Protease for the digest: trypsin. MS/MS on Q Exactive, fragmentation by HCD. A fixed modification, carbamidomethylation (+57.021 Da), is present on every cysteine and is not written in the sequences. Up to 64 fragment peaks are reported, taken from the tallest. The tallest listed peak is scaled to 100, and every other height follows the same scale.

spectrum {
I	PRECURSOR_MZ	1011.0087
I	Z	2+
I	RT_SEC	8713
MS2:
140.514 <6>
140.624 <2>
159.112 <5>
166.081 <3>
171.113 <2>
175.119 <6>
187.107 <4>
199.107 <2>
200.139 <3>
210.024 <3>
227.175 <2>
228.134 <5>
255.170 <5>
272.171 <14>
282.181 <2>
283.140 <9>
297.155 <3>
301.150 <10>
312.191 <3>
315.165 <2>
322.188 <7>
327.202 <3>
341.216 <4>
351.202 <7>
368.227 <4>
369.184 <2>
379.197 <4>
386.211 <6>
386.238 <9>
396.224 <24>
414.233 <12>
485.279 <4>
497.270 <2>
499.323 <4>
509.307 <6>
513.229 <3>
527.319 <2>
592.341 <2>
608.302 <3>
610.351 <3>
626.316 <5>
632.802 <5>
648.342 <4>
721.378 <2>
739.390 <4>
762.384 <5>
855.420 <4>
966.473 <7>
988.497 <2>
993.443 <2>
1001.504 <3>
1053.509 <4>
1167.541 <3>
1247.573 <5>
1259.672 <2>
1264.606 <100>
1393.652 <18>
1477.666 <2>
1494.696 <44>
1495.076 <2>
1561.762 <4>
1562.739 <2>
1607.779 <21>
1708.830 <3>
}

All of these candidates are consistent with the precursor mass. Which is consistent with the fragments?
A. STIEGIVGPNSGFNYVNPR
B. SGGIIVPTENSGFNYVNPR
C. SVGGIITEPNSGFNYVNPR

C; SVGGIITEPNSGFNYVNPR. Matching b and y ions: 11 for A, 12 for B and 18 for C.

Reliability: very strong
Peak assignments: a2 159.112; int GI 171.113; y1 175.119; b2 187.107; int II 227.175; int GGI 228.134; y2 272.171; b4-H2O 283.140; b4 301.150; int VGGI 327.202; int GGII 341.216; y3-NH3 369.184; y3 386.211; a5 386.238; b5-H2O 396.224; b5 414.233; y4 485.279; a6 499.323; b6-H2O 509.307; b6 527.319; b7-H2O 610.351; y11(2+) 632.802; y5 648.342; b8-H2O 739.390; y6 762.384; y8 966.473; y9 1053.509; y10 1167.541; y11-NH3 1247.573; y11 1264.606; y12 1393.652; y13-NH3 1477.666; y13 1494.696; y14 1607.779